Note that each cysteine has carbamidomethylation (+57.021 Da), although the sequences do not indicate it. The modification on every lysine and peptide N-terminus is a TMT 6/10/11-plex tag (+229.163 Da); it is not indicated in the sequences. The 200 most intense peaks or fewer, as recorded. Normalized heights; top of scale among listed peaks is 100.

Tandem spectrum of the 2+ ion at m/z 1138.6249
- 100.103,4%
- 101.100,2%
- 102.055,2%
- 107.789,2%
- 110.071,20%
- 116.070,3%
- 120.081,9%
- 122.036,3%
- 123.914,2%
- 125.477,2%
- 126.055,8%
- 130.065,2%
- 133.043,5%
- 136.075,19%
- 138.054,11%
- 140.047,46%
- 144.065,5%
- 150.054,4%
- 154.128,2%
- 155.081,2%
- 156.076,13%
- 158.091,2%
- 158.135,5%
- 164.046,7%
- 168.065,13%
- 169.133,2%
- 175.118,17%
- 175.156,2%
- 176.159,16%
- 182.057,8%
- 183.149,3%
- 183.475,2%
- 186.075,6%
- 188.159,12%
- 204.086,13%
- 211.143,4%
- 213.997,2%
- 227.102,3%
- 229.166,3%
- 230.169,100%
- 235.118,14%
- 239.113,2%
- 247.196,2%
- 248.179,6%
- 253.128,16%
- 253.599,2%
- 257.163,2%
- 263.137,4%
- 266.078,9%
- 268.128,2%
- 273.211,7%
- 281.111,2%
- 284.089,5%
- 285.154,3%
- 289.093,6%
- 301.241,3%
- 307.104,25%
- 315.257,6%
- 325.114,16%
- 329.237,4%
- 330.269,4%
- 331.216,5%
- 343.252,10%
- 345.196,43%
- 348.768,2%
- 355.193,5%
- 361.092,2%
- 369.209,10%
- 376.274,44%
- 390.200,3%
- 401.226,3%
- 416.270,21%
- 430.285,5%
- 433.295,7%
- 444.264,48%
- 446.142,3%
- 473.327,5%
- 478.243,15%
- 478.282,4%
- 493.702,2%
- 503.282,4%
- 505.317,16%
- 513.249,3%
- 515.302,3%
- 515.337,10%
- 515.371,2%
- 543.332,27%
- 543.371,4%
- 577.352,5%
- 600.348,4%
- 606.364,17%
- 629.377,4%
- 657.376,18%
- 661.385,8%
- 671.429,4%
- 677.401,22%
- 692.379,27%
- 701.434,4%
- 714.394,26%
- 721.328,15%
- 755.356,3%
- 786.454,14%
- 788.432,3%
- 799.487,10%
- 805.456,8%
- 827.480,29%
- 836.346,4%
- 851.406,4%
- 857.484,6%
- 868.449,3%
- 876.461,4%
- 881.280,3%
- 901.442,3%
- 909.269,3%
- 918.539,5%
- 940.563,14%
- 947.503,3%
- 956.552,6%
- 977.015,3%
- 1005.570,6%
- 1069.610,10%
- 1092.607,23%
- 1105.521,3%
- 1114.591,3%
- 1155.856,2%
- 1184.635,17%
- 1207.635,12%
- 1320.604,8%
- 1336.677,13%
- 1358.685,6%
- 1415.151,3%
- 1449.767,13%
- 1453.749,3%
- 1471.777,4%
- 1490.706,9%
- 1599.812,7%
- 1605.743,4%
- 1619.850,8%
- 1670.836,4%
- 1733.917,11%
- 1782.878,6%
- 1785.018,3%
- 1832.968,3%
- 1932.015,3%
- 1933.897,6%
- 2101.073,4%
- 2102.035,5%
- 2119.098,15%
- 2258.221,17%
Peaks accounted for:
102.055  Imm-E
230.169  cleaved tag
285.154  NGL internal
345.196  b1
376.274  y1
416.270  a2
444.264  b2
505.317  y2
515.337  a3
543.332  b3
606.364  y3
629.377  a4
657.376  b4
677.401  y4
714.394  b5
788.432  y5-NH3
799.487  a6
805.456  y5
827.480  b6
918.539  y6
940.563  b7
1005.570  y7
1069.610  b8
1092.607  y8
1184.635  b9
1207.635  y9
1336.677  y10
1358.685  b11
1449.767  y11
1471.777  b12
1619.850  y13
1733.917  y14
1832.968  y15
Best candidate: DVVNGLLEDSSLQATEK (prob. 99%)
Mods: only the fixed ones
Precursor mass error: +1.7 ppm
Matched intensity: 44%

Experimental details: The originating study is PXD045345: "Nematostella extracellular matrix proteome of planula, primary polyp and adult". Sample organism: Nematostella vectensis. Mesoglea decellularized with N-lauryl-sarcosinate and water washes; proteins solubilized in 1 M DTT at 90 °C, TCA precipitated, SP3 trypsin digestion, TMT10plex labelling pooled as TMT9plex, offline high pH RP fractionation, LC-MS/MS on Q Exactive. The sample: material: decellularized mesoglea (extracellular matrix). Digest: trypsin. MS/MS acquired on Q Exactive.